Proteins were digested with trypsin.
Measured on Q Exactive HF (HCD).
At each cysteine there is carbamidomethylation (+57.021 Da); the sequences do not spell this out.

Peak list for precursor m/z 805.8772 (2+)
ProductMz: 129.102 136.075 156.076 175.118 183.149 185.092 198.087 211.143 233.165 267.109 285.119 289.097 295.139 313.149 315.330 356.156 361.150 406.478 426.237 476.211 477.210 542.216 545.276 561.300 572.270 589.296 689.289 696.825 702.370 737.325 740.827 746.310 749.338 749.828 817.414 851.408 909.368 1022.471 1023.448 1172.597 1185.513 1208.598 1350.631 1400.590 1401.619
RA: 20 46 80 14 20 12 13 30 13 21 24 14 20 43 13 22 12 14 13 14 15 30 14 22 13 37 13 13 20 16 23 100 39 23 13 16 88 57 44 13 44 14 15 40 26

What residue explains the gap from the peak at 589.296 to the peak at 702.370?
They sit 113.074 apart, and that matches leucine or isoleucine (L/I) (residue mass 113.084).

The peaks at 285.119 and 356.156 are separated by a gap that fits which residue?
The gap equals 71.037 and corresponds to alanine (A), which has a residue mass of 71.037.

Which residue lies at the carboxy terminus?
Residue: histidine (H).

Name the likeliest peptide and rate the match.
LPSQYLYGFGEAEH
Confidence in the match: 0.99
Also possible: none

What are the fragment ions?
y(1) at 156.08, y(2) at 285.12, y(3) at 356.16, y(5) at 542.22, y(6) at 689.29, y(7) at 746.31, y(8) at 909.37, y(9) at 1022.47, y(10) at 1185.51, y(12) at 1400.59, y(13)++ at 749.34, b(2) at 211.14, b(4) at 426.24, b(5) at 589.30, b(6) at 702.37, y(2)-H2O at 267.11, y(13)-NH3++ at 740.83, b(5)-NH3 at 572.27, a(2) at 183.15, a(5) at 561.30, int(PS) at 185.09, int(PSQ-H2O) at 295.14, int(PSQ) at 313.15, int(PSQY) at 476.21, Y immonium at 136.08

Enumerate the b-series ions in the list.
b2, b4, b5 and b6.

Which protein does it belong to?
Sucrase-isomaltase, intestinal (Sis, F8VQM5, Mus musculus), residues 1097 to 1110.